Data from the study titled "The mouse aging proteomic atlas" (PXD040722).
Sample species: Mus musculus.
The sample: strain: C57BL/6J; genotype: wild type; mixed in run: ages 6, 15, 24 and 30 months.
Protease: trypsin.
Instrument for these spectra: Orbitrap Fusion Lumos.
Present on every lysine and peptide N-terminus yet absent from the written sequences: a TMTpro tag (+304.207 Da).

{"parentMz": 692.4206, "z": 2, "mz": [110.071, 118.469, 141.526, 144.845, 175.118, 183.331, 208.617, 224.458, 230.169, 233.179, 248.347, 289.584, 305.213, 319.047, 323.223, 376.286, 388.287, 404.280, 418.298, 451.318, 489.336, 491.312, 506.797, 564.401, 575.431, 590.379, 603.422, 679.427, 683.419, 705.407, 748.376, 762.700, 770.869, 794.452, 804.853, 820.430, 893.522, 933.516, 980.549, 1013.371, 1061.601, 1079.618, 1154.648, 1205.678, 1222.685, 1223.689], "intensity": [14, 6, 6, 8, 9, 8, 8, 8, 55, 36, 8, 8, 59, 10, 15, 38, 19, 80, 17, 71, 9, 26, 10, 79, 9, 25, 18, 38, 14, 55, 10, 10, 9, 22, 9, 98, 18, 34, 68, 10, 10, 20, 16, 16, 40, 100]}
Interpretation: VSVDDLK (0.99)
PTMs: only the fixed ones | Calculated mass: 1382.8266 Da | Mass error: +0.0 ppm | From protein: Laminin subunit alpha-4 (Lama4, P97927) | Protein positions: 843-849 | Order not fixed by the main ion series: none
Interpreted peaks: 305.21 [cleaved tag], 376.29 [a1], 404.28 [b1], 451.32 [y1], 491.31 [b2], 564.40 [y2], 590.38 [b3], 679.43 [y3], 705.41 [b4], 794.45 [y4], 820.43 [b5], 893.52 [y5], 933.52 [b6], 980.55 [y6]